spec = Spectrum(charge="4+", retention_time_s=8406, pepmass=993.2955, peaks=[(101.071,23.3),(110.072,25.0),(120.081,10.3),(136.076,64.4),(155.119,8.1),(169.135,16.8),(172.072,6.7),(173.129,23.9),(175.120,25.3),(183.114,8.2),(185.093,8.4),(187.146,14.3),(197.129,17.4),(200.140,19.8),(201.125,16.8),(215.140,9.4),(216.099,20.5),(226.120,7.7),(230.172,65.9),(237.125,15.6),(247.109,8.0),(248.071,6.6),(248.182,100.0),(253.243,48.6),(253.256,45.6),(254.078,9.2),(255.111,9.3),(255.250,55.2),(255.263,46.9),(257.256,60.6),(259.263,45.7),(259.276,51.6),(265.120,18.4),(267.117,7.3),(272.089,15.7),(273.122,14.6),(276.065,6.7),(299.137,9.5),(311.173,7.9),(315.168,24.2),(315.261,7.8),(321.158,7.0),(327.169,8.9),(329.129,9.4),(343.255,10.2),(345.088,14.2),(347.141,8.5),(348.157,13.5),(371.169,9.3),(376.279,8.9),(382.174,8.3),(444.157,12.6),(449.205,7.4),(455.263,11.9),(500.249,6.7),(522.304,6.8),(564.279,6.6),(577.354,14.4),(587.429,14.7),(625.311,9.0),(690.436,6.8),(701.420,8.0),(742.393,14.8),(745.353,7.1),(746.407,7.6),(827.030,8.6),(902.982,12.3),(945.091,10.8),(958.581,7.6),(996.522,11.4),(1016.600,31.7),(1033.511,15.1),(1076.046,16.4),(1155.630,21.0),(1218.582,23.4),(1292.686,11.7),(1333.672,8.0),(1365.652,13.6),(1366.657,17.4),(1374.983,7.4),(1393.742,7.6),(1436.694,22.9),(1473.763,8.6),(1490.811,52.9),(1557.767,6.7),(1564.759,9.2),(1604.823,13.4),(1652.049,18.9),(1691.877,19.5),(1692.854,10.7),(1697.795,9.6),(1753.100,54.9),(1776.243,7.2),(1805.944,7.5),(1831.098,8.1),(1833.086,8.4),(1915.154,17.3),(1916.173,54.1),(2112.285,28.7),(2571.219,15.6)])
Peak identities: 175.120 = y1+ | 522.304 = y4+ | 742.393 = y6+ | 1033.511 = y8+ | 1218.582 = y10+ | 1365.652 = y11+ | 1436.694 = y12+ | 1564.759 = y13+ | 587.429 = b1+ | 1652.049 = b9+ | 1753.100 = b10+ | 1916.173 = b11+ | 958.581 = b11++ | 2112.285 = b13+ | 321.158 = y2-NH3+ | 101.071 = immonium Q | 120.081 = immonium F | 136.076 = immonium Y | 230.172 = cleaved tag | 1366.657 = y11+ iso1
First choice: [+229.1629]-K[+229.1629]PNQK[+229.1629]PVTATYPVYMQAFGQYQGYALYR
Match confidence: probable
Could also be: none
Modified residues: a TMT 6/10/11-plex tag on the N-terminus, a TMT 6/10/11-plex tag on K1 and a TMT 6/10/11-plex tag on K5
Share of listed intensity explained: 27%
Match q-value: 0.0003
Protein match: Beta-galactosidase (MGAL_10B036137, A0A8B6H449)
Protein positions: 224-251
Taxon: Mytilus galloprovincialis
Measured neutral mass: 3969.153 Da

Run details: Species of origin: Mytilus galloprovincialis. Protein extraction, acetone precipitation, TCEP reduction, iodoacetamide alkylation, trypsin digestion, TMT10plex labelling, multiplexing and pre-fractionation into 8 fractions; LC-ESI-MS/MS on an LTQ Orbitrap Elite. Recorded for this sample: material: oocytes; multiplexed conditions: seawater control, DMSO 1.5 M, ethylene glycol 1.5 M, each cryoprotectant with flash freezing or monitored slow freezing; fraction: 8. Proteolysis: trypsin. The instrument was LTQ Orbitrap Elite.